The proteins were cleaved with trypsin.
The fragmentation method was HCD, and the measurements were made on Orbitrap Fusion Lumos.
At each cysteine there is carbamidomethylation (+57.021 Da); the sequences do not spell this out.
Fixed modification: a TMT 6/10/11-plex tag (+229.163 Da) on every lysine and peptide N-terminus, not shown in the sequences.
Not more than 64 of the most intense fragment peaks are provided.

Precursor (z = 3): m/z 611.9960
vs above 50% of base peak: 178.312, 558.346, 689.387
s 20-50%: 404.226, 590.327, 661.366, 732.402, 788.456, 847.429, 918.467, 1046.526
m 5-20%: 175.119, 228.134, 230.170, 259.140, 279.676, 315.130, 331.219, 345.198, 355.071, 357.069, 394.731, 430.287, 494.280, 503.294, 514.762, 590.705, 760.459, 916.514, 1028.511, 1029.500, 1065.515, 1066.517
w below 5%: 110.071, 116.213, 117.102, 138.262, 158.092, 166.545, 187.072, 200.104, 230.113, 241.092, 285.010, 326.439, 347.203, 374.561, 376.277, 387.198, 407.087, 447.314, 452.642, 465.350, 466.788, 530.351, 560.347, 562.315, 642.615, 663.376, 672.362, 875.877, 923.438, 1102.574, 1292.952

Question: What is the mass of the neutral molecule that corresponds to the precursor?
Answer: It comes to 1832.966 Da, via (m/z − 1.00728) × 3.

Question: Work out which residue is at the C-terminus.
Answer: Arginine (R).

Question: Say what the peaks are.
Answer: 175.119: y1; 347.203: y3; 404.226: y4; 503.294: y5; 590.327: y6; 661.366: y7; 732.402: y8; 847.429: y9; 918.467: y10; 1046.526: y11; 331.219: b1; 430.287: b2; 558.346: b3; 689.387: b4; 788.456: b5; 916.514: b6; 1102.574: b8; 158.092: y1-NH3; 259.140: y2-NH3; 387.198: y4-NH3; 1028.511: y11-H2O; 1029.500: y11-NH3; 514.762: y11-H2O++; 672.362: b4-NH3; 530.351: a3; 760.459: a5; 187.072: internal AD; 200.104: internal QA; 228.134: internal VQ; 230.113: internal AAS; 315.130: internal QAD; 230.170: intact tag

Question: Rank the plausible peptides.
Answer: TVQMVQADAASVGATR (99%)